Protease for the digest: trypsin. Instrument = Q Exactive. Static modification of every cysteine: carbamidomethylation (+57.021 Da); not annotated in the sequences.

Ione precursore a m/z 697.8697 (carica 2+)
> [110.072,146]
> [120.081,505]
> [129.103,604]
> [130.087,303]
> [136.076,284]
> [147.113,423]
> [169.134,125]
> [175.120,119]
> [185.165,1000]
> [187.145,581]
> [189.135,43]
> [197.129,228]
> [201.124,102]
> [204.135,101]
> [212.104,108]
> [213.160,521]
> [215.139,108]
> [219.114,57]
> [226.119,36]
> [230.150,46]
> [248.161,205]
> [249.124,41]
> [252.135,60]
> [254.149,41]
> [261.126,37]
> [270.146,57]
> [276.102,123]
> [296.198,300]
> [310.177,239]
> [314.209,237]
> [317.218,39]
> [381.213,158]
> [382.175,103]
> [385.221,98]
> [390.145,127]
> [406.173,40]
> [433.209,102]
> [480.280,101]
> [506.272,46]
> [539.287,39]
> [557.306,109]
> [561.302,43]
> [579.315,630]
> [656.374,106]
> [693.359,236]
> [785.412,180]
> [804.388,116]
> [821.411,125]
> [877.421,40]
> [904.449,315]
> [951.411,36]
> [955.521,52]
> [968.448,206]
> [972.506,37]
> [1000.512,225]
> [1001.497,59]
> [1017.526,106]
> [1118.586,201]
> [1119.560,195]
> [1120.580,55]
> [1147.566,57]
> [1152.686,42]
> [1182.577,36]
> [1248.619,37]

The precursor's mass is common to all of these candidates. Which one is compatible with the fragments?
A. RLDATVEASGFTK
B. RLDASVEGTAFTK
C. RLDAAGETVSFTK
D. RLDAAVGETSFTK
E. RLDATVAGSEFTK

A, which is RLDATVEASGFTK. Totals of matched b and y ions: 10 for A, 6 for B, 6 for C, 6 for D and 8 for E.

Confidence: highly likely, 95%
Assigned peaks:
y1	147.11
y2	248.16
y5	539.29
b3	385.22
b5	557.31
b6	656.37
b7	785.41
b10	1000.51
b11	1147.57
b12	1248.62
y1-H2O	129.10
y1-NH3	130.09
y2-H2O	230.15
y8-NH3	821.41
imm(F)	120.08
Apparently also in the isolation window: IVTIM(ox)QNPTAYK, charge 2, m/z 697.87; its peaks: b2 213.16, y2 310.18, b3 314.21, y3 381.21, y5 579.32, y6 693.36, y8 968.45, y10 1182.58